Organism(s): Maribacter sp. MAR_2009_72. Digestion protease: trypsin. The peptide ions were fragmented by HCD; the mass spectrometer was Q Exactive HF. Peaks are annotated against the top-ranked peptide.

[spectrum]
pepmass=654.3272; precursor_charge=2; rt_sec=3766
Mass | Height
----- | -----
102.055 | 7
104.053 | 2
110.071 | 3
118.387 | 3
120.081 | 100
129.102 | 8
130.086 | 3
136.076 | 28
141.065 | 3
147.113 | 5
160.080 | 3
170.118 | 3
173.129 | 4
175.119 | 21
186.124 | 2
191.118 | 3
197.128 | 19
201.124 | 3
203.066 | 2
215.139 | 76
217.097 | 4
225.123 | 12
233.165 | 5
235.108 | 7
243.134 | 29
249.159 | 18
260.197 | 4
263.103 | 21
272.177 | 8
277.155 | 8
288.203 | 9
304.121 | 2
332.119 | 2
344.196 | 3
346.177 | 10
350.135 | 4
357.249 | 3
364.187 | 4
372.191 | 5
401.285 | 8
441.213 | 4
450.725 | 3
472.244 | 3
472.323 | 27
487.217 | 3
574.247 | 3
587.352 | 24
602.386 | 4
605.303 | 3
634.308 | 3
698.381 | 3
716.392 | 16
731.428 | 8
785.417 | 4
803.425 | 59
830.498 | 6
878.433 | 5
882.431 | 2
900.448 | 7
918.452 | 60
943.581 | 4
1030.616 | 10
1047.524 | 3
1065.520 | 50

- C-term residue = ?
  R (arginine).

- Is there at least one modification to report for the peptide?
  None to report.

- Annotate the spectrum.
  175.119,y1
288.203,y2
401.285,y3
472.323,y4
587.352,y5
716.392,y6
803.425,y7
918.452,y8
1065.520,y9
243.134,b2
698.381,y6-H2O
785.417,y7-H2O
900.448,y8-H2O
450.725,y8-H2O(2+)
225.123,b2-H2O
372.191,b3-H2O
487.217,b4-H2O
574.247,b5-H2O
102.055,a1
215.139,a2
203.066,internal-DS
235.108,internal-FD-CO
263.103,internal-FD
350.135,internal-FDS
120.081,F immonium

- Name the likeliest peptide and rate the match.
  {"ELFDSEDALIR": 0.99}
Likely interfering peptide: LYSLVEASALIK (2+), giving y1 147.113, y2 260.197, b2 277.155, b3 364.187, y6 602.386, y7 731.428, y8 830.498, y9 943.581, y10 1030.616